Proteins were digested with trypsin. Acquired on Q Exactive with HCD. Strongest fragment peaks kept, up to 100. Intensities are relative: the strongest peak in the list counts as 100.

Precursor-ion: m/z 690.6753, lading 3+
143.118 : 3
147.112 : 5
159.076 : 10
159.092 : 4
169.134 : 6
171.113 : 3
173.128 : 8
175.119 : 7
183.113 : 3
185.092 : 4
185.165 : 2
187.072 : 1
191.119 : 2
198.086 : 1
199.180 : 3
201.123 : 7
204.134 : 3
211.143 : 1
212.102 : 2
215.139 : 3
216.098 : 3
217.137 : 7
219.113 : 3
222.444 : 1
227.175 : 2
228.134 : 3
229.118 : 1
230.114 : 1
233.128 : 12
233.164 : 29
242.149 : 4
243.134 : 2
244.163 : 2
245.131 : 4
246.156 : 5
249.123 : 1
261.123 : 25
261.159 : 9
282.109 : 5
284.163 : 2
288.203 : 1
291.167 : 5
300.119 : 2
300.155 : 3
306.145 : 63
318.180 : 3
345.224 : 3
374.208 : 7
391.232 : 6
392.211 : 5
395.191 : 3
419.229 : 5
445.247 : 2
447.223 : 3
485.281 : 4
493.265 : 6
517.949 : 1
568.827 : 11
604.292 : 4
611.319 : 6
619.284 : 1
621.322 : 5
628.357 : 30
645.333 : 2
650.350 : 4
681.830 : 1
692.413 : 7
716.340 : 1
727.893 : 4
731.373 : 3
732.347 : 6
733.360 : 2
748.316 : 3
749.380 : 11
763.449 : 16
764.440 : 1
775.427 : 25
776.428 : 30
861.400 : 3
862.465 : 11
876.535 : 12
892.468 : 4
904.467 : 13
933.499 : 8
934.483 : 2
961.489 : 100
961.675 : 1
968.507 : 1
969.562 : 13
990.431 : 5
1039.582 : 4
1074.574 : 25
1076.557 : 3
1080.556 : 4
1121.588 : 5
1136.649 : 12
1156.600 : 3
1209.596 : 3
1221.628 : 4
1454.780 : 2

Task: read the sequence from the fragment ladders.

Precursor (3+) at m/z 690.6753: neutral mass 2069.004 Da.

y ions in order from the C-terminus, measured from water plus a proton (19.018):
y1 147.112: +128.094 = K
y2 204.134: +57.022 = G
y3 291.167: +87.033 = S
y4 392.211: +101.044 = T
y5 493.265: +101.054 = T
y6 621.322: +128.057 = Q
y7 749.380: +128.058 = Q
y8 862.465: +113.085 = L/I
y9 933.499: +71.034 = A
y10 1080.556: +147.057 = F
y11 1209.596: +129.040 = E
Gap between the last y ion and the whole peptide (MH+): 860.42 = residues left unassigned

For the b series, read from the N-terminus and start from a proton (1.007):
b2 201.123: +200.116 = a gap that fits L/I + S, or T + V (order open)
b? 619.284: +418.161 = residues left unassigned
b? 748.316: +129.032 = E
b? 861.400: +113.084 = L/I
b? 990.431: +129.031 = E

These singly charged ions give only part of the sequence: (200.116 Da)(418.161 Da)ELEFALQQTTSGK. L stands for leucine or isoleucine, which have the same mass.

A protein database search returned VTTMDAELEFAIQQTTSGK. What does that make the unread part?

200.116: VT, 200.116 by calculation
418.161: TMDA, 418.152 by calculation
Calculated mass 2068.999 Da; observed 2069.004 Da.

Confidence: near certain
Peak annotations: 147.112 y1+; 173.128 a2+; 183.113 b2-H2O+; 201.123 b2+; 204.134 y2+; 284.163 b3-H2O+; 291.167 y3+; 374.208 y4-H2O+; 392.211 y4+; 493.265 y5+; 604.292 y6-NH3+; 619.284 b6+; 621.322 y6+; 731.373 y7-H2O+; 732.347 y7-NH3+; 748.316 b7+; 749.380 y7+; 861.400 b8+; 862.465 y8+; 933.499 y9+; 990.431 b9+; 1080.556 y10+; 1209.596 y11+
Likely also present: SAFIGEFPWVAR (2+, m/z 690.36): 159.076 b2+; 175.119 y1+; 246.156 y2+; 306.145 b3+; 345.224 y3+; 419.229 b4+; 628.357 y5+; 775.427 y6+; 904.467 y7+; 961.489 y8+; 1074.574 y9+